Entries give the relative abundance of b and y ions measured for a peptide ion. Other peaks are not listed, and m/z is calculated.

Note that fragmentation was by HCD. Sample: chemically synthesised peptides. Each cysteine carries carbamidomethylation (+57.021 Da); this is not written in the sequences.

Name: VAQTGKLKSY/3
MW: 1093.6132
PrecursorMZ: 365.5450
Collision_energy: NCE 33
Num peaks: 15
171.113 23 b2
182.081 100 y1
269.113 85 y2
319.697 20 y5^2
348.208 10 y6^2
349.713 3 b7^2
397.208 80 y3
398.732 28 y7^2
462.761 8 y8^2
498.280 19 y9^2
510.292 40 y4
638.387 18 y5
695.409 41 y6
796.456 72 y7
924.515 1 y8

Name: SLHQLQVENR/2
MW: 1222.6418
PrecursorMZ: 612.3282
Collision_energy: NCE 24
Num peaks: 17
175.119 1 y1
201.123 1 b2
289.162 7 y2
338.182 18 b3
418.204 5 y3
466.241 12 b4
512.270 100 y8^2
517.273 6 y4
568.812 3 y9^2
579.325 9 b5
645.331 14 y5
707.383 4 b6
758.416 18 y6
806.452 3 b7
886.474 27 y7
935.495 5 b8
1023.533 5 y8

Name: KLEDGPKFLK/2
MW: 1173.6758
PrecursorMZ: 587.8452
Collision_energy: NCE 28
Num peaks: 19
147.113 59 y1
242.186 34 b2
260.197 36 y2
371.229 21 b3
407.265 27 y3
458.250 21 b8^2
467.256 11 y8^2
486.256 71 b4
514.792 36 b9^2
523.798 52 y9^2
632.413 11 y5
640.330 5 b6
689.434 86 y6
768.425 27 b7
804.461 37 y7
915.493 37 b8
933.504 100 y8
1028.578 59 b9
1046.588 91 y9

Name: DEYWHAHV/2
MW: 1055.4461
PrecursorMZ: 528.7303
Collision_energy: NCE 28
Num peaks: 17
118.086 15 y1
232.124 5 y4^2
245.077 100 b2
255.145 34 y2
325.164 8 y5^2
326.182 31 y3
406.696 77 y6^2
408.140 26 b3
463.241 60 y4
470.191 41 b7^2
471.217 20 y7^2
594.219 7 b4
649.320 78 y5
731.278 8 b5
802.315 10 b6
812.384 69 y6
939.374 9 b7